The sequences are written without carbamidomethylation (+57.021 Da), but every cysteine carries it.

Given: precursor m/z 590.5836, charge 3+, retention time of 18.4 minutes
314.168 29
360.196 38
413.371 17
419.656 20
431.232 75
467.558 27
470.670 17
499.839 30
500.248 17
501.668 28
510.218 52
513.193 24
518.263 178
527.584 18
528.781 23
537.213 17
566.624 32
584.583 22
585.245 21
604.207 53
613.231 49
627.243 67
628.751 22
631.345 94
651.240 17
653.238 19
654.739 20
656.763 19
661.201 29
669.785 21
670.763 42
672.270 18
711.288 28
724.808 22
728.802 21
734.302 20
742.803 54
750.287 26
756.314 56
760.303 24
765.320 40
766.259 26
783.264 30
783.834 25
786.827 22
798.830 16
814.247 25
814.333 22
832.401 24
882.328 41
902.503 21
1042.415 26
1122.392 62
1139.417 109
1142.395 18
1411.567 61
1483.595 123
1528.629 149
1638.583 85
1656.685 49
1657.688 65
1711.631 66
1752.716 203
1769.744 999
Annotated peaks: 360.196 is y3 +GQR, 431.232 is y4 +A, 518.263 is y5 +S, 631.345 is y6 +L, 728.802 is y14++, 314.168 is b3 +LEA, 1139.417 is b11, 500.248 is y5-H2O, 1122.392 is b11-NH3, 584.583 is parent-H2O+++, 1769.744 is parent
ID: LEATINEGGSNLSAGQR with an iron(III) ion in place of three protons (+52.911 Da); the site is not settled, probability 0.40
Observed mass: 1768.729 Da

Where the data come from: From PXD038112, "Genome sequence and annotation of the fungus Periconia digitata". This sample is of Periconia digitata origin. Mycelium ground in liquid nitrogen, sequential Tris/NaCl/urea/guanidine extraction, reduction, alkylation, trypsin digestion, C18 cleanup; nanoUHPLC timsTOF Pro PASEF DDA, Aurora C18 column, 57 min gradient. Conditions of this sample: strain: Y3 (CNCM I-4278); material: mycelium. Peptides were produced with trypsin as the protease. Run on timsTOF Pro.